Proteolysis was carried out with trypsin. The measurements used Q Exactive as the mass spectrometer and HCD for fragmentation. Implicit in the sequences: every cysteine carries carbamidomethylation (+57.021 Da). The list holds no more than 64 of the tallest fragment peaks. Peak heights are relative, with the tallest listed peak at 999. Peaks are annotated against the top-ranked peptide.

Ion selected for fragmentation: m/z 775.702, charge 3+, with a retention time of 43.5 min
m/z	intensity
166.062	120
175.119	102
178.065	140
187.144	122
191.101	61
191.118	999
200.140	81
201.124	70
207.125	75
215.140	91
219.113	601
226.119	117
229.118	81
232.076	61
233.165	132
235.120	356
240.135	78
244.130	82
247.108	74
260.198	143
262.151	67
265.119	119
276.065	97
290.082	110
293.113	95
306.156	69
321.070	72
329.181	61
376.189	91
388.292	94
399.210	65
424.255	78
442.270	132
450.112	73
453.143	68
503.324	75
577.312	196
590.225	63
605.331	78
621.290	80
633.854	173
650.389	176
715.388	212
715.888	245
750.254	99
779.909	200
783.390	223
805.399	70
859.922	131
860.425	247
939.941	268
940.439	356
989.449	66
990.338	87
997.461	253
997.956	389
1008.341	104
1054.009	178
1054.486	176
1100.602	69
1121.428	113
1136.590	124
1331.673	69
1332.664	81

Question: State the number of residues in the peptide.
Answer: Residue count: 18.

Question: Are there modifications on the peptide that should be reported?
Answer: None to report.

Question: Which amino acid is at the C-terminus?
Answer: R = arginine.

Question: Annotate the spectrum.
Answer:
175.119	y1
191.101	y3-H2O 2+
191.118	a2
219.113	b2
262.151	y2
376.189	internal FLD
399.210	y3
450.112	internal CCE
453.143	internal CEY
577.312	y9 2+
633.854	y10 2+
715.388	y11 2+
715.888	y11 2+ iso1
779.909	y12 2+
859.922	y13 2+
860.425	y13 2+ iso1
939.941	y14 2+
940.439	y14 2+ iso1
997.461	y15 2+
997.956	y15 2+ iso1
1136.590	y9-NH3

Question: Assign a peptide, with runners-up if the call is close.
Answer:
#1 AFLDCCEYITQLRQQHSR, very strong, 99%

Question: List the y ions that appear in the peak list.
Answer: y1, y2, y3, y9, y10, y11, y12, y13, y14 and y15.

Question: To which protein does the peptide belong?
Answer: Complement C3 (C3, Q2UVX4), residues 721 to 738 (shared; other genes: 1).

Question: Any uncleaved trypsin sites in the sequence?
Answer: 1, located after R13.

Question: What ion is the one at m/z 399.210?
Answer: What appears at m/z 399.210 is y3, namely the last 3 residues (HSR), charge 1+.